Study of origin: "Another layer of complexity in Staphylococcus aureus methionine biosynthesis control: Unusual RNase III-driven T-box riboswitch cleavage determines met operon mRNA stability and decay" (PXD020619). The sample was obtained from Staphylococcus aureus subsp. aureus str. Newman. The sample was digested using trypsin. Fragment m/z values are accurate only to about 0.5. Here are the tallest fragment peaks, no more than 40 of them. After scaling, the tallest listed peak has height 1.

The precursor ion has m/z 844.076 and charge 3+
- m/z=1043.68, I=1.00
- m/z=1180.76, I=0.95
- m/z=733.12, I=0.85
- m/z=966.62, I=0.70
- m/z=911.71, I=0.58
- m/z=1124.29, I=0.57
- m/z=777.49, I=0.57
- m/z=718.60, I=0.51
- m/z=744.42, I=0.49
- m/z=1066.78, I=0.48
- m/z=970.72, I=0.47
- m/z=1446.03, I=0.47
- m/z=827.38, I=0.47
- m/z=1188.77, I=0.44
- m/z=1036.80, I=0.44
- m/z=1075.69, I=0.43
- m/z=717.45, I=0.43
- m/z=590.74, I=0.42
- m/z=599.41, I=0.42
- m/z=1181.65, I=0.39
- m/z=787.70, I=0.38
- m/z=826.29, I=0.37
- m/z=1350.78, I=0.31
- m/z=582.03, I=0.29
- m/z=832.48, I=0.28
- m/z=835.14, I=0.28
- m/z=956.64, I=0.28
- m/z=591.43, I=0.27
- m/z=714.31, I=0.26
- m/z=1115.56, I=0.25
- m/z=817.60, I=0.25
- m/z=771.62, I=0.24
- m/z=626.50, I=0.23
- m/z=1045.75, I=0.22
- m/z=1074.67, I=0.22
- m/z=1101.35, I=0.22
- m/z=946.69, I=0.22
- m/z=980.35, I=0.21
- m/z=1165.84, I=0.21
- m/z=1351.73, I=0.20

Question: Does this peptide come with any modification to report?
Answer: Yes. Modification list: a heavy SILAC label on K6 and a heavy SILAC label on K22.

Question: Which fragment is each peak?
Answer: y5 599.41; b11++ 626.50; y6 714.31; y13++ 733.12; b13++ 744.42; y7 827.38; y16++ 911.71; y8 956.64; b17++ 966.62; y18++ 1036.80; y9 1043.68; b9 1066.78; y19++ 1101.35; b20++ 1124.29; y20++ 1165.84; y10 or b10 1180.76; b21++ 1188.77; y12 or b12 1350.78

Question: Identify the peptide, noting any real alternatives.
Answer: SLEENK[Label:13C(6)15N(2)]IEDNAVHSELDSVEEK[Label:13C(6)15N(2)]
Confidence: firm
Could also be: -

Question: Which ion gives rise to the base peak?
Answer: The signal at m/z 1043.68 is annotated y9: the last 9 residues (SELDSVEEK), charge 1+.

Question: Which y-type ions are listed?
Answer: y5, y6, y7, y8, y9, y13, y16, y18, y19 and y20.

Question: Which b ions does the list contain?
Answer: b9, b11, b13, b17, b20 and b21.